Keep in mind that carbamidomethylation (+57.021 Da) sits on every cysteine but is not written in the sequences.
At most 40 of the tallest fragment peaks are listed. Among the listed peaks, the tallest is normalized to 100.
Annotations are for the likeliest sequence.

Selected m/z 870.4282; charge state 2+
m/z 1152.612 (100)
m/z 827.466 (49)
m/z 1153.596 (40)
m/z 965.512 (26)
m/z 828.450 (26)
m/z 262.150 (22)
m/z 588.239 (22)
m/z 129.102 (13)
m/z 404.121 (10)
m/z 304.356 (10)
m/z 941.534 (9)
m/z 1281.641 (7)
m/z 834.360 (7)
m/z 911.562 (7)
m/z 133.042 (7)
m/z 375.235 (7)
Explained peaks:
m/z 262.150: y2 +SR
m/z 375.235: y3 +I
m/z 827.466: y7
m/z 941.534: y8 +N
m/z 1152.612: y10 +PN
m/z 1281.641: y11 +E
m/z 588.239: b5
m/z 404.121: int(CNE)
m/z 133.042: immonium C(cam)
Possible identities:
1) LACNEPNNPNQLISR	fairly confident
Formula: C71H118N24O25S | Error: -0.1 ppm | Explained intensity: 64% | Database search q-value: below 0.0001 | Protein's organism: Nasonia vitripennis | Residues whose order the peaks leave open: L1-N4, P6-N7, P9-L12, S14-R15

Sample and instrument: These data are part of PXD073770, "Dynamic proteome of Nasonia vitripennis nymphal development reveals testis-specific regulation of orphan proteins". This sample is of Nasonia vitripennis origin. The digesting enzyme was trypsin. Instrument for these spectra: Q Exactive HF.